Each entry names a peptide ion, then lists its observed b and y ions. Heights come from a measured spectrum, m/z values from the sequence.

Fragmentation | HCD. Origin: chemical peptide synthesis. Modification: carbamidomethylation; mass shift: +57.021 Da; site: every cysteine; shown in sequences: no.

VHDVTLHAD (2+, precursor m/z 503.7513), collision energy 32
1. 205.082|90 "y2"
2. 237.135|853 "b2"
3. 342.141|629 "y3"
4. 401.714|337 "b7²⁺"
5. 437.233|168 "b8²⁺"
6. 451.230|123 "b4"
7. 454.217|999 "y8²⁺"
8. 455.225|101 "y4"
9. 552.278|67 "b5"
10. 556.273|112 "y5"
11. 655.341|168 "y6"
12. 665.362|303 "b6"
13. 770.368|629 "y7"
14. 907.427|56 "y8"

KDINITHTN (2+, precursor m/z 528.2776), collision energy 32
1. 133.061|269 "y1"
2. 234.108|999 "y2"
3. 244.129|403 "b2"
4. 357.213|288 "b3"
5. 371.167|692 "y3"
6. 411.727|557 "b7²⁺"
7. 462.251|461 "b8²⁺"
8. 471.256|423 "b4"
9. 472.215|538 "y4"
10. 584.340|307 "b5"
11. 585.299|192 "y5"
12. 685.388|538 "b6"
13. 699.342|461 "y6"
14. 812.426|442 "y7"
15. 822.447|519 "b7"
16. 927.453|807 "y8"

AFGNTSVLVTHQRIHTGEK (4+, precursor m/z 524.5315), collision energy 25
1. 147.113|40 "y1"
2. 219.113|280 "b2"
3. 276.134|20 "b3"
4. 390.177|20 "b4"
5. 434.225|30 "y4"
6. 473.600|70 "y12³⁺"
7. 484.767|30 "y8²⁺"
8. 506.623|20 "y13³⁺"
9. 535.634|70 "y14³⁺"
10. 553.297|50 "y9²⁺"
11. 569.316|210 "y15³⁺"
12. 603.821|180 "y10²⁺"
13. 607.324|100 "b17³⁺"
14. 626.338|999 "y17³⁺"
15. 653.355|250 "y11²⁺"
16. 675.361|180 "y18³⁺"
17. 709.897|519 "y12²⁺"
18. 759.431|280 "y13²⁺"
19. 802.947|320 "y14²⁺"
20. 853.471|180 "y15²⁺"
21. 910.492|30 "y16²⁺"
22. 939.003|20 "y17²⁺"

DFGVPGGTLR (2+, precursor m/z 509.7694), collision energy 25
1. 263.103|140 "b2"
2. 300.677|120 "y6²⁺"
3. 320.124|569 "b3"
4. 419.193|140 "b4"
5. 503.294|10 "y5"
6. 600.346|999 "y6"
7. 756.436|80 "y8"

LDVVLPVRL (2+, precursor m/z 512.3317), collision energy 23
1. 229.118|270 "b2"
2. 288.203|10 "y2"
3. 299.208|40 "y5²⁺"
4. 328.187|460 "b3"
5. 398.276|110 "y7²⁺"
6. 427.255|350 "b4"
7. 446.784|10 "b8²⁺"
8. 484.324|999 "y4"
9. 540.339|170 "b5"
10. 597.408|779 "y5"
11. 696.477|529 "y6"
12. 795.545|200 "y7"
13. 910.572|80 "y8"

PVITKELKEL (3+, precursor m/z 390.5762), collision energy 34
1. 132.102|240 "y1"
2. 197.128|999 "b2"
3. 261.145|30 "y2"
4. 270.181|20 "b5²⁺"
5. 310.213|160 "b3"
6. 334.703|20 "b6²⁺"
7. 380.234|40 "y6²⁺"
8. 389.239|230 "y3"
9. 391.245|10 "b7²⁺"
10. 411.260|50 "b4"
11. 430.758|70 "y7²⁺"
12. 487.300|30 "y8²⁺"
13. 502.324|70 "y4"
14. 539.355|10 "b5"
15. 631.366|50 "y5"
16. 668.398|20 "b6"
17. 759.461|50 "y6"
18. 860.509|100 "y7"

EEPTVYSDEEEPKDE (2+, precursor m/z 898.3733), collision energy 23
1. 259.092|100 "b2"
2. 263.087|20 "y2"
3. 391.182|20 "y3"
4. 457.193|20 "b4"
5. 488.235|350 "y4"
6. 556.261|70 "b5"
7. 617.278|40 "y5"
8. 719.325|40 "b6"
9. 746.320|20 "y6"
10. 769.331|999 "y13²⁺"
11. 875.363|20 "y7"
12. 921.384|10 "b8"
13. 990.390|30 "y8"
14. 1050.426|40 "b9"
15. 1077.422|120 "y9"
16. 1179.469|10 "b10"
17. 1240.485|240 "y10"
18. 1308.511|40 "b11"
19. 1339.554|40 "y11"
20. 1440.601|20 "y12"
21. 1537.654|60 "y13"

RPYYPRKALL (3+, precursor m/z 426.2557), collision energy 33
1. 132.102|629 "y1"
2. 245.186|70 "y2"
3. 254.161|180 "b2"
4. 349.240|20 "y6²⁺"
5. 417.224|859 "b3"
6. 444.318|20 "y4"
7. 481.272|849 "b7²⁺"
8. 516.791|999 "b8²⁺"
9. 560.829|80 "y9²⁺"
10. 573.333|569 "b9²⁺"
11. 580.288|190 "b4"
12. 600.419|30 "y5"
13. 677.341|20 "b5"
14. 697.472|240 "y6"
15. 833.442|30 "b6"
16. 860.535|70 "y7"
17. 1023.599|50 "y8"
18. 1120.651|50 "y9"

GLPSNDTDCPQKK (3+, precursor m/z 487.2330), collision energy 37
1. 147.113|230 "y1"
2. 171.113|340 "b2"
3. 250.663|110 "y4²⁺"
4. 275.208|370 "y2"
5. 330.679|260 "y5²⁺"
6. 388.192|40 "y6²⁺"
7. 403.266|80 "y3"
8. 438.716|170 "y7²⁺"
9. 496.229|130 "y8²⁺"
10. 500.319|999 "y4"
11. 553.251|180 "y9²⁺"
12. 596.767|410 "y10²⁺"
13. 645.293|240 "y11²⁺"
14. 660.350|599 "y5"
15. 775.377|280 "y6"
16. 876.424|380 "y7"
17. 991.451|310 "y8"
18. 1105.494|210 "y9"
19. 1185.484|20 "b11"
20. 1192.526|340 "y10"